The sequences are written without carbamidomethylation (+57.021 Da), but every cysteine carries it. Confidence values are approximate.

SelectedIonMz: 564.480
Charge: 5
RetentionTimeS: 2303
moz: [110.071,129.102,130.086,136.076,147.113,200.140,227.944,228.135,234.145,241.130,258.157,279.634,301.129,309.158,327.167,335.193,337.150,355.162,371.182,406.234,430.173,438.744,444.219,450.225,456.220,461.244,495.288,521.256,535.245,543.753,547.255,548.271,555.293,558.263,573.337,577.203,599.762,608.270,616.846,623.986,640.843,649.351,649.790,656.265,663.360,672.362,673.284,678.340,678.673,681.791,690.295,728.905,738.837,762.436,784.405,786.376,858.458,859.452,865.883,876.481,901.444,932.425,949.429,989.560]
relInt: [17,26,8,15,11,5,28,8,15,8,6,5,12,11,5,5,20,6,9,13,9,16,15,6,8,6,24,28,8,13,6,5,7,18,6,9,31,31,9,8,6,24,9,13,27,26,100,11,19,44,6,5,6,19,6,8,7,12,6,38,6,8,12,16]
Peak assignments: 147.113 y1, 234.145 y2, 335.193 y3, 406.234 y4, 521.256 y5, 649.351 y6, 762.436 y7, 876.481 y8, 438.744 y8++, 989.560 y9, 495.288 y9++, 573.337 y11++, 616.846 y12++, 672.362 y13++, 728.905 y14++, 623.986 y17+++, 678.340 y18+++, 258.157 b2, 444.219 b4, 558.263 b5, 279.634 b5++, 673.284 b6, 337.150 b6++, 786.376 b7, 949.429 b8, 543.753 b9++, 608.270 b10++, 681.791 b11++, 865.883 b15++, 129.102 y1-H2O, 130.086 y1-NH3, 859.452 y8-NH3, 663.360 y13-H2O++, 241.130 b2-NH3, 656.265 b6-NH3, 535.245 b9-NH3++, 599.762 b10-NH3++, 200.140 int IN-CO, 228.135 int IN, 301.129 int YH, 355.162 int E(-18.01)SGV, 430.173 int YHE, 110.071 H immonium, 136.076 Y immonium, 678.673 y18+++ iso1
Sequences that fit:
#1 TREGNDLYHEM(+15.99)IE(-18.01)SGVINLKDATSK (0.80)
#2 TREGNDLYHEM(+15.99)IES(-18.01)GVINLKDATSK (0.10)

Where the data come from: Species in the dataset: Mus musculus and Heterocephalus glaber. Tissue homogenized in RIPA, SDS-PAGE, gel bands (22-65 kDa) excised, reduced, alkylated, trypsin digested, StageTip cleanup; nanoLC C18 on Orbitrap Exploris 480 with FAIMS (-40/-60 V), DDA top 12. Sample details: extract: in-gel tryptic digest. Proteolysis was carried out with trypsin. Spectra were recorded on Orbitrap Exploris 480 using HCD fragmentation.